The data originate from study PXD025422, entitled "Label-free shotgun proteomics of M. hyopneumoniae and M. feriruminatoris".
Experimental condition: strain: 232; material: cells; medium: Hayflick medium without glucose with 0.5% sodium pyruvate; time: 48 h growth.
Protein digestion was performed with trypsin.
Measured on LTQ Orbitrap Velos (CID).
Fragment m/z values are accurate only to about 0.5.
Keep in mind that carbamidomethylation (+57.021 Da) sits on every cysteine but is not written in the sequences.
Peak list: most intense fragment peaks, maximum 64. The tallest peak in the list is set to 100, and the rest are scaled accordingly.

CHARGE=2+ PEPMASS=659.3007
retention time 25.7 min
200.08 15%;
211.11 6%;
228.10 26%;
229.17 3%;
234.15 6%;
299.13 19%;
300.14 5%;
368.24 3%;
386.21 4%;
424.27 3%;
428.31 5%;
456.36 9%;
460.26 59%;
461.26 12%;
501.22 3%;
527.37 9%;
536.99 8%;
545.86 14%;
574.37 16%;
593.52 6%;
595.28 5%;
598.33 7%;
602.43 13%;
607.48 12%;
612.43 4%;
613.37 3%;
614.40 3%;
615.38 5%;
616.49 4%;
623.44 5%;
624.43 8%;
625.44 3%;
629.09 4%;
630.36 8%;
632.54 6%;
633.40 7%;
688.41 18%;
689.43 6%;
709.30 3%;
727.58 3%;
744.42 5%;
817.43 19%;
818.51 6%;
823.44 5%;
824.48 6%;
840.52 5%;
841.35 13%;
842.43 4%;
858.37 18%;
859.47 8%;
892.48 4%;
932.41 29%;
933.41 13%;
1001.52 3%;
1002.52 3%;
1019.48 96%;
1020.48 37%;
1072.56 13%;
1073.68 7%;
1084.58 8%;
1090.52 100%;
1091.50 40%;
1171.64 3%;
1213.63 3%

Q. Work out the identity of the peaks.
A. a_2 at 200.08 | b_2-NH3 at 211.11 | b_2 at 228.10 | y_2 at 234.15 | b_3 at 299.13 | b_4-H2O at 368.24 | b_4 at 386.21 | y_4 at 460.26 | y_4 iso1 at 461.26 | y_10-H2O++ at 536.99 | y_10++ at 545.86 | y_5 at 574.37 | y_11++ at 602.43 | b_6-H2O at 612.43 | b_6 at 630.36 | y_6 at 688.41 | y_6 iso1 at 689.43 | b_7 at 744.42 | y_7 at 817.43 | y_7 iso1 at 818.51 | b_8-H2O at 840.52 | b_8-NH3 at 841.35 | b_8-NH3 iso1 at 842.43 | b_8 at 858.37 | b_8 iso1 at 859.47 | y_8 at 932.41 | y_8 iso1 at 933.41 | y_9-H2O at 1001.52 | y_9-NH3 at 1002.52 | y_9 at 1019.48 | y_9 iso1 at 1020.48 | y_10-H2O at 1072.56 | y_10-H2O iso1 at 1073.68 | b_10 at 1084.58 | y_10 at 1090.52 | y_10 iso1 at 1091.50 | b_11 at 1171.64

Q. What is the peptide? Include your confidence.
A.
* NLASDENNPESK | very strong

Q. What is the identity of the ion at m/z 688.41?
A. The peak at m/z 688.41 belongs to y_6, i.e. the last 6 residues (NNPESK), charge 1+.

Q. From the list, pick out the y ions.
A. y2, y4, y5, y6, y7, y8, y9, y10 and y11.

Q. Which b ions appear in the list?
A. b2, b3, b4, b6, b7, b8, b10 and b11.

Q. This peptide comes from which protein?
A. Membrane lipoprotein (mhp640, Q5ZZR7, Mesomycoplasma hyopneumoniae), residues 612 to 623.